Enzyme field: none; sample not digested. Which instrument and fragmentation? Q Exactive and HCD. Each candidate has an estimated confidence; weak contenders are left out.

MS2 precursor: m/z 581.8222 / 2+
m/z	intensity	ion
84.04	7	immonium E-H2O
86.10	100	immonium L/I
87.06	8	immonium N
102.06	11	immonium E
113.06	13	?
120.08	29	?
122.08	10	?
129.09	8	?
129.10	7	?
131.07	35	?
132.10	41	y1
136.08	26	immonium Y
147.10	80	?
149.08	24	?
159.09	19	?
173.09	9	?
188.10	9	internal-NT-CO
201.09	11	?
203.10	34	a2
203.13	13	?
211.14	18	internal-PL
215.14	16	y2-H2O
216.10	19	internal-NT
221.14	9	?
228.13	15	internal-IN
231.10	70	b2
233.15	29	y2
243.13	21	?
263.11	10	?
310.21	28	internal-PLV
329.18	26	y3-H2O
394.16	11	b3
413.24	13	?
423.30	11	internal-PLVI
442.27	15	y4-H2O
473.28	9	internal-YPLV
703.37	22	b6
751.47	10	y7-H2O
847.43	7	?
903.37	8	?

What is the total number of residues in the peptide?
Length: 10 residues.

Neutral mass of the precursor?
Computed: 1161.630 Da. Method: (m/z − 1.00728) × 2.

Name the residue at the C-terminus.
Residue: leucine or isoleucine (L/I).

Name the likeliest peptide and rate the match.
TEYPLVINTL
ID confidence: almost certain
Not ruled out: none in contention